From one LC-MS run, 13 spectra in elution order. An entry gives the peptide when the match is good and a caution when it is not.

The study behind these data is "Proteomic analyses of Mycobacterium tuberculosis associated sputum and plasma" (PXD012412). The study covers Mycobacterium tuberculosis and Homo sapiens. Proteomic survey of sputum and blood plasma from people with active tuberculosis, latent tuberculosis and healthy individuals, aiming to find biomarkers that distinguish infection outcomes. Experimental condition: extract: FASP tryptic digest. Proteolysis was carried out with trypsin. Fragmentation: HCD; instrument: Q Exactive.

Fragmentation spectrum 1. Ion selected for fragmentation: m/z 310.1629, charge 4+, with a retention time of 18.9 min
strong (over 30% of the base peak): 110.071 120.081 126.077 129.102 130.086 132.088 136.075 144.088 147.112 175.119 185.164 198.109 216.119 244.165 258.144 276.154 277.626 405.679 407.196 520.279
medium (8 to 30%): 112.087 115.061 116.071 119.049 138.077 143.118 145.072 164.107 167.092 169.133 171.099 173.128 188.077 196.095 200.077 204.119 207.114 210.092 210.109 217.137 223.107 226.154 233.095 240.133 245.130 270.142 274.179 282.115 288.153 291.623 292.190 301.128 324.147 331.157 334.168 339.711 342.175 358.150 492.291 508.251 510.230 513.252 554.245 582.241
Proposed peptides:
#1 IYHSH[+57.0215]IDAPK | 10%
#2 [+57.0215]-IYHSHIDAPK | 10%
#3 IYH[+57.0215]SHIDAPK | 10%
Ion assignments (first sequence): 110.071 is imm. H, 129.102 is y1-H2O, 130.086 is y1-NH3, 136.075 is imm. Y, 147.112 is y1, 226.154 is y2-H2O, 244.165 is y2, 270.142 is b6+++, 510.230 is int. SH[+57.0215]ID, 582.241 is int. YHSH[+57.0215]

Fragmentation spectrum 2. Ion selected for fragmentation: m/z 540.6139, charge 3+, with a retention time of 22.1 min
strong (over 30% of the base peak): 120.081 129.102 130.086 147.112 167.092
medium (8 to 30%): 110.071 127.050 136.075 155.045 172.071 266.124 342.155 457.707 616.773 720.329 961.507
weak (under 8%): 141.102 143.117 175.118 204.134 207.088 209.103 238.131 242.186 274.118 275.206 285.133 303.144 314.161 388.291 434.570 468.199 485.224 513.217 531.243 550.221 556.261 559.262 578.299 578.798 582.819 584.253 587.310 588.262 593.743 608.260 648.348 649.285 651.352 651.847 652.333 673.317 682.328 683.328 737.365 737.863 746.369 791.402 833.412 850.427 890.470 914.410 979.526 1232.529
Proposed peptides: unknown

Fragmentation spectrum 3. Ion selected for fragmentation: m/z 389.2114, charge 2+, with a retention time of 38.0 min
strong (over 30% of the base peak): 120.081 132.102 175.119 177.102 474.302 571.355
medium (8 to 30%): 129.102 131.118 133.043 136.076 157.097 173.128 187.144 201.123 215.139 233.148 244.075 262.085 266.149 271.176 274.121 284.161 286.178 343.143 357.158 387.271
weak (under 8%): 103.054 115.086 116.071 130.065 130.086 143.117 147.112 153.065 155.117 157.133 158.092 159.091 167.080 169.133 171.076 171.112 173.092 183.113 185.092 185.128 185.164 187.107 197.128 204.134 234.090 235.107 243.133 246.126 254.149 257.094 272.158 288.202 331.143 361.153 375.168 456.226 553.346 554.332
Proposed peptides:
#1 LC[+57.0215]TVATL | 90%
Ion assignments: 132.102 is y1, 133.043 is imm. C(cam), 215.139 is y2-H2O, 233.148 is y2, 246.126 is a2, 274.121 is b2, 286.178 is y3-H2O, 357.158 is b3-H2O, 375.168 is b3, 456.226 is b4-H2O

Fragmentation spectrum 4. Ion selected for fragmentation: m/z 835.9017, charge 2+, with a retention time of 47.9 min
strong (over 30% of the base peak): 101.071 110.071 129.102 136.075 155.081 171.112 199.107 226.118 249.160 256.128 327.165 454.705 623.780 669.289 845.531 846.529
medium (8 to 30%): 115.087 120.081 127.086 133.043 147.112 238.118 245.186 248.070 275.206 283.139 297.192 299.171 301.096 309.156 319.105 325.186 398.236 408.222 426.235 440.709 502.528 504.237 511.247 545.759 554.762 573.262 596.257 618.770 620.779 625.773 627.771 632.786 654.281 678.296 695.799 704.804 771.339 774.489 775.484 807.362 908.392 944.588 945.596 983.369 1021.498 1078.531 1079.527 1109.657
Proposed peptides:
#1 TPGAVNAC[+57.0215]HLSC[+57.0215]SALL | 99%
Ion assignments: 110.071 is imm. H, 133.043 is imm. C(cam), 171.112 is a2, 199.107 is b2, 226.118 is int. PGA, 238.118 is b3-H2O, 245.186 is y2, 256.128 is b3, 299.171 is a4, 301.096 is int. C[+57.0215]SA-H2O, 309.156 is b4-H2O, 319.105 is int. C[+57.0215]SA, 325.186 is int. PGAV, 327.165 is b4, 398.236 is a5, 408.222 is b5-H2O, 426.235 is b5, 454.705 is b9++, 511.247 is b10++, 545.759 is b11-H2O++, 554.762 is b11++, 625.773 is b12-H2O++, 669.289 is b13-H2O++, 678.296 is b13++, 704.804 is b14-H2O++, 771.339 is b8

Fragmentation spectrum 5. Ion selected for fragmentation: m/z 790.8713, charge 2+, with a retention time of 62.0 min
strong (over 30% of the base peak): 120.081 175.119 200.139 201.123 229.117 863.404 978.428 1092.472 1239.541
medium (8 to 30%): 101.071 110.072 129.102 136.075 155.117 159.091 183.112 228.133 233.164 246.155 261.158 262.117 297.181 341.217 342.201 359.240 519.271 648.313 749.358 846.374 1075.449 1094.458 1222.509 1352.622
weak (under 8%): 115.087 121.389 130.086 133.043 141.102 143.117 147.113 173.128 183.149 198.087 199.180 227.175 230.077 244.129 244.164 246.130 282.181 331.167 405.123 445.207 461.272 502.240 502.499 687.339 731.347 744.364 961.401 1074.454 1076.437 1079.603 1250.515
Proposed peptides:
#1 N[+0.9840]LLFNDNTEC[+57.0215]LAR | 98%
Ion assignments: 120.081 is imm. F, 133.043 is imm. C(cam), 175.119 is y1, 199.180 is int. LL-CO, 201.123 is a2, 227.175 is int. LL, 229.117 is b2, 230.077 is int. ND, 233.164 is int. LF-CO, 246.155 is y2, 261.158 is int. LF, 262.117 is int. FN, 342.201 is b3, 359.240 is y3, 502.240 is y4-NH3, 519.271 is y4, 648.313 is y5, 731.347 is y6-H2O, 749.358 is y6, 846.374 is y7-NH3, 863.404 is y7, 961.401 is y8-NH3, 978.428 is y8, 1074.454 is y9-H2O, 1075.449 is y9-NH3, 1092.472 is y9, 1222.509 is b10, 1239.541 is y10, 1352.622 is y11

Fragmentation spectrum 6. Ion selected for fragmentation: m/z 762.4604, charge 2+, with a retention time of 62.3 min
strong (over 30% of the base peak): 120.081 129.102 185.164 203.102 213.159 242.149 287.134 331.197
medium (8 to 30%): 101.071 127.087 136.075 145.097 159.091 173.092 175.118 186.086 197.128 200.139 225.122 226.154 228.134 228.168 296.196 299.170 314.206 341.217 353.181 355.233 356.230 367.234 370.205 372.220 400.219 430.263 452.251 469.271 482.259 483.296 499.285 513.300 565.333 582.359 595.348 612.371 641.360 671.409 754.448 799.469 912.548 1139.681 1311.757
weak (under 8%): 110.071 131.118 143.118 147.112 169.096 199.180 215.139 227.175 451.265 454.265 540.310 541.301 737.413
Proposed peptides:
#1 VITANILQLQVKPS | 99%
Ion assignments: 101.071 is imm. Q, 145.097 is int. TA-CO, 173.092 is int. TA, 185.164 is a2, 186.086 is int. AN, 197.128 is int. IT-H2O, 199.180 is int. IL-CO, 200.139 is int. NI-CO, 203.102 is y2, 213.159 is b2, 215.139 is int. IT, 226.154 is int. KP, 227.175 is int. IL, 228.134 is int. NI, 228.168 is int. VK, 242.149 is int. LQ, 287.134 is int. TAN, 296.196 is b3-H2O, 299.170 is int. ANI, 314.206 is b3, 331.197 is y3, 341.217 is int. NIL, 355.233 is int. ILQ, 356.230 is int. QVK, 367.234 is b4-H2O, 370.205 is int. QLQ, 400.219 is int. ITAN, 430.263 is y4, 482.259 is b5-NH3, 499.285 is b5, 540.310 is y5-H2O, 541.301 is y5-NH3, 595.348 is b6-NH3, 612.371 is b6, 671.409 is y6, 799.469 is y7, 912.548 is y8, 1139.681 is y10, 1311.757 is y12

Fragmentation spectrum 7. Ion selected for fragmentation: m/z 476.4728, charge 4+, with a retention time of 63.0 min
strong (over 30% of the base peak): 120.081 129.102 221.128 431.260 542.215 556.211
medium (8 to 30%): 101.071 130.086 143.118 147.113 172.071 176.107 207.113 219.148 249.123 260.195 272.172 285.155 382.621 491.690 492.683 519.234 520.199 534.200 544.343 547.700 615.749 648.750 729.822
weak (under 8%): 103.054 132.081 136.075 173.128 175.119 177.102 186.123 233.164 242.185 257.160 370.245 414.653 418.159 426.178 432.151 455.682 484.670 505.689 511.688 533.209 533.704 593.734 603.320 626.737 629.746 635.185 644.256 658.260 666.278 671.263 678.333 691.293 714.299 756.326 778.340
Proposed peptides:
#1 TFVPGC[+57.0215]QPGEFTLGNIK with a calcium ion in place of two protons (+37.947 Da); the site is not settled | 40%
Ion assignments: 101.071 is imm. Q, 120.081 is imm. F, 129.102 is y1-H2O, 130.086 is y1-NH3, 147.113 is y1, 221.128 is a2, 242.185 is y2-H2O, 249.123 is b2, 260.195 is y2, 285.155 is int. LGN, 431.260 is y4, 544.343 is y5, 729.822 is y13++, 778.340 is y14++

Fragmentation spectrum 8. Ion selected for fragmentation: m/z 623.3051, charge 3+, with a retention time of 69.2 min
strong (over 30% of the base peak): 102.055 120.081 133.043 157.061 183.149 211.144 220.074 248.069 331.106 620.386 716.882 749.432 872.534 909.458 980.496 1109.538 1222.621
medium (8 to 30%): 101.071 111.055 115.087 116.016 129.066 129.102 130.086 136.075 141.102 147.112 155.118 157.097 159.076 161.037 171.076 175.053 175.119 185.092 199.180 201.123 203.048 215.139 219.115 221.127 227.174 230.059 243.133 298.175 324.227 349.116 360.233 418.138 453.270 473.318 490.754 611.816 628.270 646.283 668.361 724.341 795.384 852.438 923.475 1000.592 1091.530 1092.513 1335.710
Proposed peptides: no reliable match

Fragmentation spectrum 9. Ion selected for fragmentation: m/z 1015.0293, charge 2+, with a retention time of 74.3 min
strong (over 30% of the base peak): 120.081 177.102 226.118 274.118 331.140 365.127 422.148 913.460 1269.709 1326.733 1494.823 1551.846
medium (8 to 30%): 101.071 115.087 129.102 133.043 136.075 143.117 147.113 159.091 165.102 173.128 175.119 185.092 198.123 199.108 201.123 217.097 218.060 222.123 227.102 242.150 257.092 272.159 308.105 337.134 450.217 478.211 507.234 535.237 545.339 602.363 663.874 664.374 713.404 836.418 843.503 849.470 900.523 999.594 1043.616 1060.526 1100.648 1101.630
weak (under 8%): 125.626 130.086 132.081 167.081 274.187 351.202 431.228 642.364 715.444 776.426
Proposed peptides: no confident match

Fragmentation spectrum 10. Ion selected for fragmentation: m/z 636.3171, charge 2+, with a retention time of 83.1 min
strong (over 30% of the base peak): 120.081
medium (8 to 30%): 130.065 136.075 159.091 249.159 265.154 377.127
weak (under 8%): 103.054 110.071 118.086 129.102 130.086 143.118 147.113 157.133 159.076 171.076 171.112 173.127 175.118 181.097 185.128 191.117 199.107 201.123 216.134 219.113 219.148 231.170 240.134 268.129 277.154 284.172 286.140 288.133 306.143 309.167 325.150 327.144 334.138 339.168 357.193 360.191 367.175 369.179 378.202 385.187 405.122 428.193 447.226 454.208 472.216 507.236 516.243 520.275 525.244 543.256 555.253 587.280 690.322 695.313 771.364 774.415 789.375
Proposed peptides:
#1 IYTSPTWSAFV | 25%
Ion assignments: 118.086 is y1, 120.081 is imm. F, 136.075 is imm. Y, 159.076 is int. SA, 159.091 is imm. W, 171.112 is int. PT-CO, 181.097 is int. PT-H2O, 191.117 is int. AF-CO, 199.107 is int. PT, 219.113 is int. AF, 249.159 is a2, 265.154 is y2, 268.129 is int. TSP-H2O, 277.154 is b2, 286.140 is int. TSP, 288.133 is int. TW, 306.143 is int. SAF, 360.191 is b3-H2O, 367.175 is int. PTW-H2O, 378.202 is b3, 385.187 is int. PTW, 447.226 is b4-H2O, 472.216 is int. SPTW, 543.256 is int. PTWSA, 690.322 is int. PTWSAF

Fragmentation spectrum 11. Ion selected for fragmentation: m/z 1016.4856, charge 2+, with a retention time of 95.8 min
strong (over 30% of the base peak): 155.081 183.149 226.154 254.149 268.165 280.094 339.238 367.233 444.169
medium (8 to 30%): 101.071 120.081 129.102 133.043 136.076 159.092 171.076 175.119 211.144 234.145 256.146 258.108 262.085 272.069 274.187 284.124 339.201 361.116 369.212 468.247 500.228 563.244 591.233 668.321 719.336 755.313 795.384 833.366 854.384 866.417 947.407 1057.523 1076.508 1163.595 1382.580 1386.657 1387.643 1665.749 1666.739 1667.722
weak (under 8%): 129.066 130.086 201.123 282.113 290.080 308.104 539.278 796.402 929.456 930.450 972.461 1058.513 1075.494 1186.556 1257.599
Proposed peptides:
#1 IPGVPWC[+57.0215]FKPLQEAEC[+57.0215]T | 80%
Ion assignments: 101.071 is imm. Q, 120.081 is imm. F, 133.043 is imm. C(cam), 159.092 is imm. W, 183.149 is a2, 211.144 is b2, 254.149 is int. PGV, 262.085 is y2-H2O, 268.165 is b3, 280.094 is y2, 339.201 is int. PLQ, 339.238 is a4, 361.116 is int. AEC[+57.0215], 367.233 is b4, 444.169 is int. PWC[+57.0215], 468.247 is int. PLQE, 539.278 is int. PLQEA, 591.233 is int. PWC[+57.0215]F, 668.321 is int. PLQEAE, 833.366 is y13++, 947.407 is y8, 1075.494 is y9, 1665.749 is y13, 1666.739 is y13 isotope

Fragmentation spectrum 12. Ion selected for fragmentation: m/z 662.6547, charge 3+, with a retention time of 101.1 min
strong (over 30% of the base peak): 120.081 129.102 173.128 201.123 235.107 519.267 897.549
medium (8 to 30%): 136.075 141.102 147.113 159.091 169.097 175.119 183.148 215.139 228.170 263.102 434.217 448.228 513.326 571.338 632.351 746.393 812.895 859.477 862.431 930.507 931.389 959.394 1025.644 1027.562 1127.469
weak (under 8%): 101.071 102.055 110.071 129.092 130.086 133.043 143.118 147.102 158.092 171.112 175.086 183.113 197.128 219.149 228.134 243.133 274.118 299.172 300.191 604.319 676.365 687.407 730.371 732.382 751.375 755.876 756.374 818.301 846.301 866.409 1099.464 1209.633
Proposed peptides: unknown

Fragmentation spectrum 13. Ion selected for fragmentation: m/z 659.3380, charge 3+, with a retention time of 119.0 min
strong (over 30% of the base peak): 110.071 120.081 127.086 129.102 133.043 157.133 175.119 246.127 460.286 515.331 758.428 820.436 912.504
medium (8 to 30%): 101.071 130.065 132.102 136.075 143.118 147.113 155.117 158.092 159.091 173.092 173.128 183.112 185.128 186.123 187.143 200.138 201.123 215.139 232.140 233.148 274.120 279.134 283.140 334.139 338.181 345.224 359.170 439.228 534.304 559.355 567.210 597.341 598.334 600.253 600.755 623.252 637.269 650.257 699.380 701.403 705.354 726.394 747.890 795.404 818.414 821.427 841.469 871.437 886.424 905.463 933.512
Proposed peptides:
#1 TQQGLQETLASDITDVQK picked at isotope +1 | 50%
#2 LSC[+57.0215]SVLNSSPAMRGGARGR | 5%
Ion assignments (first sequence): 101.071 is imm. Q, 129.102 is y1-H2O, 147.113 is y1, 818.414 is y7, 886.424 is b8, 905.463 is y8